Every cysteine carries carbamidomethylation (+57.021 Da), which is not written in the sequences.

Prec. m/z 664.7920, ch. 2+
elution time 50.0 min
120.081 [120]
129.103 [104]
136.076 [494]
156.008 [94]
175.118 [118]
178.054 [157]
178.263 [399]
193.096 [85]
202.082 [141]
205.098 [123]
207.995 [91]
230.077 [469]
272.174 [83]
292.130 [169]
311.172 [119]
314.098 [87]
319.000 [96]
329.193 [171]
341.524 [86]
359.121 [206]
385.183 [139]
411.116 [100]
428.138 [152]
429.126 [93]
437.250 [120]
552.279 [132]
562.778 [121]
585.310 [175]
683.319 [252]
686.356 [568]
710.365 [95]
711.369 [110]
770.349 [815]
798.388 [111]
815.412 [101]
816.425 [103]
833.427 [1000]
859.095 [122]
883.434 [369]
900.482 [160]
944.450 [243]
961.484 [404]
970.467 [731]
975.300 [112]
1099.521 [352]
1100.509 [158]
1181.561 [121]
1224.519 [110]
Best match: NDESLSMDYVR
Confidence: 99%
Mods: none
Chemical formula: C54H85N15O22S
Calculated mass: 1327.5714 Da
Precursor error: -1.5 ppm
Share of listed intensity explained: 39%
Bond coverage: 8 of 10
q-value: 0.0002
From protein: Intermembrane lipid transfer protein VPS13A (Vps13a, Q5H8C4)
Protein's organism: Mus musculus
What each peak is:
m/z 175.12: y1
m/z 437.25: y3
m/z 552.28: y4
m/z 683.32: y5
m/z 770.35: y6
m/z 883.43: y7
m/z 970.47: y8
m/z 230.08: b2
m/z 359.12: b3
m/z 428.14: b4-H2O
m/z 429.13: b4-NH3
m/z 202.08: a2
m/z 136.08: imm(Y)
Probable co-eluting peptide: FGYQFTQQGPR [z=2] - b2 205.10, y2 272.17, y3 329.19, y5 585.31, y6 686.36, y7 833.43, y8 961.48

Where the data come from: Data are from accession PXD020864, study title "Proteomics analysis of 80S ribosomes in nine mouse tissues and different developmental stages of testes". The sample derives from Mus musculus. Experimental condition: material: testis; time: 4 weeks postnatal; extract: 80S ribosome (monosome) proteins. Proteolytic enzyme: trypsin. How were the spectra acquired? On Orbitrap Fusion Lumos, using HCD.